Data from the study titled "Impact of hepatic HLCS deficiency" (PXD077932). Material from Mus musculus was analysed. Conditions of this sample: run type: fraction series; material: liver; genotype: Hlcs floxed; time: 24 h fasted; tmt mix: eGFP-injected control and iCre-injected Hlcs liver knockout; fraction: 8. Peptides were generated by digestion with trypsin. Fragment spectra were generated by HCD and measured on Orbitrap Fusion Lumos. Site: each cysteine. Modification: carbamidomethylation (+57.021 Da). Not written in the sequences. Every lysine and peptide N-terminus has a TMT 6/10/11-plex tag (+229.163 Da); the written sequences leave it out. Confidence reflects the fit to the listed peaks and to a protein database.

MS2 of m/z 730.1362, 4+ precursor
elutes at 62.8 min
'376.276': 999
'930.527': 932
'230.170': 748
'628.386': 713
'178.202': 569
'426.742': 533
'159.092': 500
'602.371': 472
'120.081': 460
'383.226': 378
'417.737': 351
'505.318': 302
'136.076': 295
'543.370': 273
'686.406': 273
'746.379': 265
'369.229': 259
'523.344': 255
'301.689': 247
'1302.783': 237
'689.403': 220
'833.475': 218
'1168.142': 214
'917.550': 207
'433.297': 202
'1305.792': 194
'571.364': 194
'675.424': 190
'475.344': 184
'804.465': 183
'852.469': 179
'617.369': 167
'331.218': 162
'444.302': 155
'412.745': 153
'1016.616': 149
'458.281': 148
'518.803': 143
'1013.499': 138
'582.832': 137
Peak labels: 376.276: y1, 523.344: y2, 686.406: y3, 833.475: y4, 930.527: y5, 458.281: b2, 571.364: b3, 628.386: b4, 383.226: b5^2, 426.742: b6^2, 518.803: b8^2, 582.832: b9^2, 417.737: b6-18^2, 331.218: a1, 543.370: a3, 120.081: imm. F, 136.076: imm. Y, 230.170: tag ion
Peptide call: EVLGHSIAQLNTENDHPFYFK - 99%
PTMs: only the fixed ones; Calculated mass: 2916.5176 Da; Backbone bonds with an ion: 12 of 20; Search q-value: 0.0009; From protein: HMW kininogen-II (Kng2, Q6S9I3); Residues: 279-299; Species: Mus musculus; Order taken from the database: E1-V2, I7-A8, L10-H16